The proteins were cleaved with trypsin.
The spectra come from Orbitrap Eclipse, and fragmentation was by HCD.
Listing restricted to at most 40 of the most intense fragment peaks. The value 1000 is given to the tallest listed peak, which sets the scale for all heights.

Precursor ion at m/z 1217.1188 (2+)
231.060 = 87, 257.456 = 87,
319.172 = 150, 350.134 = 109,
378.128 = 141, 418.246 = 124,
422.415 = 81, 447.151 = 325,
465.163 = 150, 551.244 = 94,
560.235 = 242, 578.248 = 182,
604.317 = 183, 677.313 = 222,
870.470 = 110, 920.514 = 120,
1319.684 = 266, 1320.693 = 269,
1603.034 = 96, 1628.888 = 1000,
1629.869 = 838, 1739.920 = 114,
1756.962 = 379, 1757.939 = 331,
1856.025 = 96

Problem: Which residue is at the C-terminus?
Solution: R, arginine.

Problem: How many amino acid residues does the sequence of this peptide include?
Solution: It has 21 residues.

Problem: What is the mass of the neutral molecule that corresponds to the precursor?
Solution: Take the m/z, subtract 1.00728, multiply what remains by 2, and you get 2432.223 Da.

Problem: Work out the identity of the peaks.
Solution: b2 at 231.060 | y3 at 319.172 | a3 at 350.134 | b3 at 378.128 | y4 at 418.246 | b4-H2O at 447.151 | b4 at 465.163 | b5-H2O at 560.235 | b5 at 578.248 | y5 at 604.317 | b6 at 677.313 | y15-NH3(2+) at 870.470 | y11 at 1319.684 | y11 isotope at 1320.693 | y14 at 1628.888 | y15-NH3 at 1739.920 | y15 at 1756.962 | y16 at 1856.025

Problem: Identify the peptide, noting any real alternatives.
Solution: DDFSLVQPLVTMEQLLWVSGR
P(correct): 99%
Alternatives: n/a

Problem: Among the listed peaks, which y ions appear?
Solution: y3, y4, y5, y11, y14, y15 and y16.